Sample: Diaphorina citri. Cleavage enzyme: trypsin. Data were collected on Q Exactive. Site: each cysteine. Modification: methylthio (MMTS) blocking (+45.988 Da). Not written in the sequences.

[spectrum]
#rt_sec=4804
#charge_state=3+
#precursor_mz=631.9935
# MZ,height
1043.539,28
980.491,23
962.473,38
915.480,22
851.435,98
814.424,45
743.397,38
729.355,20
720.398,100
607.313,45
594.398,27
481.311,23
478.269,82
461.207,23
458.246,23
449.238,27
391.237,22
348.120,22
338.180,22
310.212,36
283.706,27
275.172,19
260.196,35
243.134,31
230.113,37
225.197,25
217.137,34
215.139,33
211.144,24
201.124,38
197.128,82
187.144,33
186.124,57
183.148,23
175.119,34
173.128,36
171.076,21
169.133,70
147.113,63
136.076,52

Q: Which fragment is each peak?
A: y1 147.11; y2 260.20; y3 391.24; y4 478.27; y5 607.31; y6 720.40; y7 851.44; b5 481.31; b6 594.40; b7 743.40; b8 814.42; b9 915.48; b9(2+) 458.25; b10 1043.54; y8-NH3 962.47; b9-H2O(2+) 449.24; int(PV-CO) 169.13; int(GK) 186.12; int(PV) 197.13; int(LE-CO) 215.14; int(TQ) 230.11; int(LE) 243.13; int(PVI) 310.21; int(ESM) 348.12; int(MLES) 461.21

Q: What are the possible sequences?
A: VGKPVICATQMLESMIK
Assignment confidence: secure, 99%

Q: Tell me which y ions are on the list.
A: y1, y2, y3, y4, y5, y6 and y7.

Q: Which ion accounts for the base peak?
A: The peak at m/z 720.398 is the ion y6, which here means the last 6 residues (LESMIK), charge 1+.

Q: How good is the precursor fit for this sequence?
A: The theoretical value, m/z 631.9938, yields a relative error of -0.5 ppm.

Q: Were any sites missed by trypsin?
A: Zero.